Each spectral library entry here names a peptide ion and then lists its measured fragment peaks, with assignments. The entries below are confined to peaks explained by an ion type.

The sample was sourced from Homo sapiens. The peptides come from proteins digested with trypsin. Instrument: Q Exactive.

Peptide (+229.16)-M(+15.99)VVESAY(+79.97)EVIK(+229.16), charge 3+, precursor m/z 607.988
216.041   1000 [Imm-Y(ph)]; 376.274   788 [y_1]; 489.358   614 [y_2]; 230.169   403 [tag ion]; 476.272   207 [b_2]; 640.384   184 [b_4-CH4SO]; 727.417   177 [b_5-CH4SO]; 588.426   170 [y_3]; 575.340   167 [b_3]; 791.414   156 [b_5];
704.385   155 [b_4]; 862.451   152 [b_6]; 377.204   130 [b_1]; 798.452   115 [b_6-CH4SO]; 511.342   109 [b_3-CH4SO]; 412.274   100 [b_2-CH4SO]; 773.403   97 [b_5-H2O]; 373.078   97 [internal-Y(+79.97)E]; 844.442   95 [b_6-H2O]; 717.469   76 [y_4];
315.073   70 [internal-AY(+79.97)]; 136.075   68 [Imm-Y]; 287.078   67 [internal-AY(+79.97)-CO]
How sure: 0.98

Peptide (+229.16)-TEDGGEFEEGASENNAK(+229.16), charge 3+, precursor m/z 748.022
120.081   1000 [Imm-F]; 818.371   311 [b_6]; 376.275   181 [y_1]; 230.170   165 [tag ion]; 447.312   112 [y_2]; 575.286   103 [b_3]; 689.330   85 [b_5]; 790.376   76 [a_6]; 965.440   74 [b_7]; 561.355   54 [y_3];
675.397   49 [y_4]
How sure: 0.99

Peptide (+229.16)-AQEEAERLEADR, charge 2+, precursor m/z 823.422
175.119   1000 [y_1]; 230.170   654 [tag ion]; 736.363   332 [b_11++]; 687.350   278 [b_4]; 301.206   275 [b_1]; 558.307   236 [b_3]; 814.414   215 [precursor-H2O++]; 1471.711   215 [b_11]; 758.385   213 [b_5]; 273.212   182 [a_1];
429.265   181 [b_2]; 887.429   172 [b_6]; 361.182   171 [y_3]; 814.905   168 [precursor-NH3++]; 158.092   168 [y_1-NH3]; 1026.502   152 [b_7-NH3]; 585.296   104 [y_5-H2O]; 530.312   102 [a_3]; 603.307   90 [y_5]; 112.087   87 [Imm-R-NH3];
659.356   70 [a_4]; 643.333   67 [b_9++]; 522.269   64 [b_7++]
How sure: 0.99

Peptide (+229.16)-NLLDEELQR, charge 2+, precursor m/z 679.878
175.119   1000 [y_1]; 230.170   651 [tag ion]; 685.406   443 [b_4]; 674.345   436 [y_5]; 344.212   382 [b_1]; 814.447   335 [b_5]; 457.296   330 [b_2]; 796.438   270 [b_5-H2O]; 943.492   268 [b_6]; 158.092   225 [y_1-NH3];
371.191   191 [internal-ELQ]; 112.086   188 [Imm-R-NH3]; 303.177   182 [y_2]; 429.301   181 [a_2]; 570.381   175 [b_3]
How sure: 0.99